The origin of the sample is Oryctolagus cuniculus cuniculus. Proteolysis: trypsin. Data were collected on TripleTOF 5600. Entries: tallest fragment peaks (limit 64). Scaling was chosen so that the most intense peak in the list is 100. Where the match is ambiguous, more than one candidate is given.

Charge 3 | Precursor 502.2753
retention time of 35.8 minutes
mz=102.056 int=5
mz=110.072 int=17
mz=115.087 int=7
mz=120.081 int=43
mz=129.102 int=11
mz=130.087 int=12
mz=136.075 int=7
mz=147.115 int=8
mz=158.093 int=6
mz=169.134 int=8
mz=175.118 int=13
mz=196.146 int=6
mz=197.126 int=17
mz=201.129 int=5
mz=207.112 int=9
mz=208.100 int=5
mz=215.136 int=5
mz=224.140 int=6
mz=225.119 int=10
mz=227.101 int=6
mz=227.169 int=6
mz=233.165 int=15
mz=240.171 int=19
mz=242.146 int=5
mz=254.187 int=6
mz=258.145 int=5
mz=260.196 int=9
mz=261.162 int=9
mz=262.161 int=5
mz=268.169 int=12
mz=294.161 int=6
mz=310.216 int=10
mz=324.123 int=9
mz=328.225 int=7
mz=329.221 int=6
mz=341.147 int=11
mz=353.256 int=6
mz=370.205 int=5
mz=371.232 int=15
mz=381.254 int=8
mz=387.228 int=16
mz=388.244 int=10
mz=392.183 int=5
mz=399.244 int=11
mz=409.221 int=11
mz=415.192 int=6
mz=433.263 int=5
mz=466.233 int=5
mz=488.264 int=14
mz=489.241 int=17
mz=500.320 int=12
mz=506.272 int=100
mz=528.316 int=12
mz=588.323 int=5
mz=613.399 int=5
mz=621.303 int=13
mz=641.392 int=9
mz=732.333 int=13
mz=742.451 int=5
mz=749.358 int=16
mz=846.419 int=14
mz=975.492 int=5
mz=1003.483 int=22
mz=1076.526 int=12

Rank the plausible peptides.
1. LFATLLPQDPSFR (99%)

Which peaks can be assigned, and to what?
175.118 = y1 | 409.221 = y3 | 506.272 = y4 | 621.303 = y5 | 749.358 = y6 | 846.419 = y7 | 261.162 = b2 | 158.093 = y1-NH3 | 488.264 = y4-H2O | 489.241 = y4-NH3 | 732.333 = y6-NH3 | 415.192 = y7-NH3²⁺ | 528.316 = b5-H2O | 641.392 = b6-H2O | 233.165 = a2 | 310.216 = internal-TLL-H2O | 328.225 = internal-TLL | 341.147 = internal-PQD | 120.081 = immonium F

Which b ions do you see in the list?
b2.

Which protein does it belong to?
Galectin-3-binding protein (LGALS3BP, G1TFU9), residues 295 to 307.